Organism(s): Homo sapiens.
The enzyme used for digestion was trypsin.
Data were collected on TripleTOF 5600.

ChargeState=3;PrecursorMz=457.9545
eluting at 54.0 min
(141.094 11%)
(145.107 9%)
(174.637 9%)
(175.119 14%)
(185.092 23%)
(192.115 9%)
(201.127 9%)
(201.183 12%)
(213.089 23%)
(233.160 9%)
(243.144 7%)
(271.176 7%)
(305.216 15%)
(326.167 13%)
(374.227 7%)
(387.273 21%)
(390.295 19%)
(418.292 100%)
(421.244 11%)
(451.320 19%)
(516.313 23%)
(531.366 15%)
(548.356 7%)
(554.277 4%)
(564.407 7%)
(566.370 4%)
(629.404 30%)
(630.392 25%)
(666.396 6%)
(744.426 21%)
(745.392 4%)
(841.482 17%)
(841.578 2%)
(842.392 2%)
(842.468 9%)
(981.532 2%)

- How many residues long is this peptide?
  Residue count: 9.

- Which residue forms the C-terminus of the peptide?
  That is arginine (R).

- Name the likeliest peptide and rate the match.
  [iTRAQ8plex]-LLPDLEVLR
Certainty: 99%

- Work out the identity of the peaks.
  175.119,y1
185.092,int. PD-CO
213.089,int. PD
271.176,y2-NH3
305.216,cleaved tag
387.273,y3
418.292,b1
421.244,y7 2+
516.313,y4
629.404,y5
744.426,y6
841.482,y7

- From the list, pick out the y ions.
  y1, y3, y4, y5, y6 and y7.

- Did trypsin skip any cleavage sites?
  None were missed.

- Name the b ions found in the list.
  b1.

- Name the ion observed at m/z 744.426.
  The ion observed at m/z 744.426 is y6. It represents the last 6 residues (DLEVLR), charge 1+.